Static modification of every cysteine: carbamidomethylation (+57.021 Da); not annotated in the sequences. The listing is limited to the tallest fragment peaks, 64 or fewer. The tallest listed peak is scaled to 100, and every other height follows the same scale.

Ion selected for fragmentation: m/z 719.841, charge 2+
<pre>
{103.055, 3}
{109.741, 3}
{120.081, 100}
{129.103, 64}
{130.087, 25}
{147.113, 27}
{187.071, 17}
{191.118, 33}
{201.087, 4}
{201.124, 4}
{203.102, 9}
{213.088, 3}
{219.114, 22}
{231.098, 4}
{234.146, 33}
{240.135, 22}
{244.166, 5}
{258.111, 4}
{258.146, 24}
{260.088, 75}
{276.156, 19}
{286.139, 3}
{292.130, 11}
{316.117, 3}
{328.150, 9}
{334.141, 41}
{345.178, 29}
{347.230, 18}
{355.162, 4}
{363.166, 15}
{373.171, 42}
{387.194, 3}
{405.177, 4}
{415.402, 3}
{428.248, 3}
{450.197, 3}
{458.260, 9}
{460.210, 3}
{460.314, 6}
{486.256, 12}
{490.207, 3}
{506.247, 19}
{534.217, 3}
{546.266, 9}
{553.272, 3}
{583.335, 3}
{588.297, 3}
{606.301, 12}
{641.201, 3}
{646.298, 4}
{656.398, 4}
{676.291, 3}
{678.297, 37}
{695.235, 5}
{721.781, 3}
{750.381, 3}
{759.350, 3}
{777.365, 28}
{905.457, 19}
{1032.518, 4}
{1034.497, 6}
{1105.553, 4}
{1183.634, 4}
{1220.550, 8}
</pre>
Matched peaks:
120.081 → F immonium
129.103 → y1-H2O+
130.087 → y1-NH3+
147.113 → y1+
187.071 → int(AD)
191.118 → a2+
201.087 → int(AE)
203.102 → int(TE-CO)
213.088 → int(TE-H2O)
219.114 → b2+
231.098 → int(TE)
258.111 → int(ADA)
258.146 → y2-H2O+
276.156 → y2+
316.117 → int(DAE)
334.141 → b3+
373.171 → int(VGDT)
387.194 → y3-H2O+
405.177 → b4+
428.248 → int(AEKV)
506.247 → y4+
534.217 → b5+
553.272 → y10++
646.298 → y12++
678.297 → y6+
759.350 → y7-H2O+
777.365 → y7+
905.457 → y8+
1034.497 → b10+
1105.553 → y10+
1220.550 → y11+
Interpretation: FADAEKVGDTEEK - 99%
Formula: C61H95N15O25
Calculated monoisotopic mass: 1437.6624 Da
Intensity explained: 64%
Backbone bonds with an ion: 11 of 12
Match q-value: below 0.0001
Source protein: Gfo/Idh/MocA family oxidoreductase (FUT82_08630, A0A0B7GSE8)

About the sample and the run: The sample: material: cell pellet. Protein cleavage by trypsin. The experiment used Q Exactive as its mass spectrometer.